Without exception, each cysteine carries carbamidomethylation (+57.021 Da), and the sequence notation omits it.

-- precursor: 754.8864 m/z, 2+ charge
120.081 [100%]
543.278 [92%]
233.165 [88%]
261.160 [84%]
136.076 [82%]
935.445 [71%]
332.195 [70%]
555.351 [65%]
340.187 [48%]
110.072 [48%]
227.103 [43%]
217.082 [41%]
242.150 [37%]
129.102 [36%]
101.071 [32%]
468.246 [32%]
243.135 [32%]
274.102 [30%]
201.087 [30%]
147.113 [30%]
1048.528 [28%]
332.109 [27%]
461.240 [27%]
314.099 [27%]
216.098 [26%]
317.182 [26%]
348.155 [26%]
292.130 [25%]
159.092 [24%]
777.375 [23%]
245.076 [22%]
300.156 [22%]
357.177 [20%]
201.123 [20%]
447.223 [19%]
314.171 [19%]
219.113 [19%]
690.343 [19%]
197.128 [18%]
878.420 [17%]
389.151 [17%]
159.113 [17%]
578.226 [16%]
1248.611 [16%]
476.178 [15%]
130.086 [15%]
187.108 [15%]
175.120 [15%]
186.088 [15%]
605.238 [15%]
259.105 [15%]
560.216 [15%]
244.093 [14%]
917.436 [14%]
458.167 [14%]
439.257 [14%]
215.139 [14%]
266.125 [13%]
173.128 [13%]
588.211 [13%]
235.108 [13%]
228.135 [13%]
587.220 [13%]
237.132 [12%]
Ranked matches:
1. LFAELGTSGSVDGQK: 99%
Chemical formula: C65H105N17O24; Precursor error: +4.2 ppm; Explained intensity: 40%; Bonds covered: 9 of 14; Organism: Saccharomyces cerevisiae; Neutral mass: 1507.758 Da; Peptide ends: one end was not made by the enzyme; Stretches of unproven order: L1-F2, G9-V11, D12-Q14
Interpreted peaks: 147.113 [y1+]; 447.223 [y4+]; 690.343 [y7+]; 777.375 [y8+]; 878.420 [y9+]; 935.445 [y10+]; 1048.528 [y11+]; 1248.611 [y13+]; 261.160 [b2+]; 332.195 [b3+]; 461.240 [b4+]; 129.102 [y1-H2O+]; 130.086 [y1-NH3+]; 917.436 [y10-H2O+]; 233.165 [a2+]; 300.156 [internal ELG]; 314.171 [internal AEL]; 348.155 [internal FAE]; 101.071 [immonium Q]; 120.081 [immonium F]

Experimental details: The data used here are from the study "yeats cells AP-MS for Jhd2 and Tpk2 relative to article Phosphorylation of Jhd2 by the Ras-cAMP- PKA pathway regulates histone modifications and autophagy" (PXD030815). The sample is from Saccharomyces cerevisiae. Conditions of this sample: material: affinity-purified protein complexes from cell lysate; medium: YPD rich medium; time: grown to OD600 1.0; extract: anti-FLAG or IgG bead affinity purification, on-bead trypsin digest. Protease: trypsin. Acquisition: HCD on Q Exactive HF.